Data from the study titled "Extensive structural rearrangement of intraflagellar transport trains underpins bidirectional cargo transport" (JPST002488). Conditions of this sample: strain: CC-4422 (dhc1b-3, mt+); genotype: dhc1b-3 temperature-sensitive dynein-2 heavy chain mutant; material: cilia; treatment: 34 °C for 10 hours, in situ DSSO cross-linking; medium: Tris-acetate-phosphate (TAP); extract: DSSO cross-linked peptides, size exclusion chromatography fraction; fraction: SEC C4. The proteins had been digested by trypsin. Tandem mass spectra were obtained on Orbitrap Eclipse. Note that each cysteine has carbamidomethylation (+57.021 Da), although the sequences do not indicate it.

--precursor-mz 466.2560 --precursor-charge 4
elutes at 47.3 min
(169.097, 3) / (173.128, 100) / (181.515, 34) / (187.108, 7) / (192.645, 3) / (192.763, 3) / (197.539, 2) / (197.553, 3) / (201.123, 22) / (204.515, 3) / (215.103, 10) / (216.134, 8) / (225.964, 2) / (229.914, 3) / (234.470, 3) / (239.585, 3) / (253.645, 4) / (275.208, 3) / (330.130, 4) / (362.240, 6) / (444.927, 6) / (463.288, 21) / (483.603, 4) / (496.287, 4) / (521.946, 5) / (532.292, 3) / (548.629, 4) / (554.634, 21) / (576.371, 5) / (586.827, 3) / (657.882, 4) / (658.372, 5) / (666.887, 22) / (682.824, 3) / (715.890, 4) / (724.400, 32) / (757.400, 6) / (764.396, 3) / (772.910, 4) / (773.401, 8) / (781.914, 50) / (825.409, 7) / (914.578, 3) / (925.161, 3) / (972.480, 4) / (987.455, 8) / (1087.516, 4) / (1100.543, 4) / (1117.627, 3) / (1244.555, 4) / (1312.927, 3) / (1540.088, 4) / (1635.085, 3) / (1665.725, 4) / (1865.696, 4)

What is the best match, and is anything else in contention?
* SIVDDLRPEFNITSKK (0.99)

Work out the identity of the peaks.
y_2 = 275.208, y_3 = 362.240, y_4 = 463.288, y_5 = 576.371, y_9^2 = 532.292, y_11^2 = 666.887, y_11^3 = 444.927, y_12^2 = 724.400, y_13^2 = 781.914, y_14^3 = 554.634, b_2 = 201.123, y_11-H2O^2 = 657.882, y_11-NH3^2 = 658.372, y_12-NH3^2 = 715.890, y_13-H2O^2 = 772.910, y_13-NH3^2 = 773.401, a_2 = 173.128, int. VD-CO = 187.108, int. VD = 215.103, int. SK = 216.134, int. VDD = 330.130, int. LRPE = 496.287

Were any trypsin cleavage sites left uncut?
Uncut after K15; total 1.

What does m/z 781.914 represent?
At m/z 781.914: y_13^2, corresponding to the last 13 residues (DDLRPEFNITSKK), charge 2+.